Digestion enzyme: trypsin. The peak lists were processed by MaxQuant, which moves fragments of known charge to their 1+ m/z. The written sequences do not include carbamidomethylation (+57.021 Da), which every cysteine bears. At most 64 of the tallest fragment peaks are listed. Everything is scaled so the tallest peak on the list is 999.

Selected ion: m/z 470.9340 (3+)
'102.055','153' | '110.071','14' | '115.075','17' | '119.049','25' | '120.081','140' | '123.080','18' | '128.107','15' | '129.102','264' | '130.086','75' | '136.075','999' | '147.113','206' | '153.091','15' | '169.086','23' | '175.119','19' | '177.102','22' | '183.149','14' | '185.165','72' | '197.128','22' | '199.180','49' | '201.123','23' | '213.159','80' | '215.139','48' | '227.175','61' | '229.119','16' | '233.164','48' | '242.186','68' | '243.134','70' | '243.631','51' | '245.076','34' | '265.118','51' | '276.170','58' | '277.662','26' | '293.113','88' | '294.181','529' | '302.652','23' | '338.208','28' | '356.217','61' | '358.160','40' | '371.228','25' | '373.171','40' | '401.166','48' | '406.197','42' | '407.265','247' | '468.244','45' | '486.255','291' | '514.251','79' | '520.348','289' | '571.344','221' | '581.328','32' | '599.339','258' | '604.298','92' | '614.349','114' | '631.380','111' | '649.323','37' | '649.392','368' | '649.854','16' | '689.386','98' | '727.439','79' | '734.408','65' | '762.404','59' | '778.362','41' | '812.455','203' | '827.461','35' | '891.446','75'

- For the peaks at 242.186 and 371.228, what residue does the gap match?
  The peaks are 129.042 apart, matching glutamate (E) with residue mass 129.043.

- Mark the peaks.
  147.11 is y_1, 294.18 is y_2, 407.27 is y_3, 520.35 is y_4, 649.39 is y_5, 812.46 is y_6, 242.19 is b_2, 371.23 is b_3, 486.26 is b_4, 243.63 is b_4^2, 599.34 is b_5, 762.40 is b_6, 891.45 is b_7, 129.10 is y_1-18, 130.09 is y_1-17, 276.17 is y_2-18, 631.38 is y_5-18, 468.24 is b_4-18, 581.33 is b_5-18, 571.34 is a_5, 734.41 is a_6, 199.18 is II-28 internal, 201.12 is DI-28 internal, 215.14 is EI-28 internal, 227.18 is II internal, 229.12 is DI internal, 243.13 is EI internal, 245.08 is ED internal, 265.12 is YE-28 internal, 293.11 is YE internal, 338.21 is EII-18 internal, 356.22 is EII internal, 358.16 is EDI internal, 373.17 is KED internal, 406.20 is IYE internal, 102.06 is immonium E, 120.08 is immonium F, 136.08 is immonium Y

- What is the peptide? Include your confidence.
  LKEDIYEIIFK [confident, 99%]

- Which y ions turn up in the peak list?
  y1, y2, y3, y4, y5 and y6.

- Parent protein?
  Transcription elongation factor spt6 (LOC104249461, A0A1U7YJD0, Nicotiana sylvestris), residues 833 to 843 (other genes whose proteins hold it: 3).

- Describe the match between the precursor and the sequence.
  That is an error of -0.3 ppm, since the calculated m/z is 470.9341.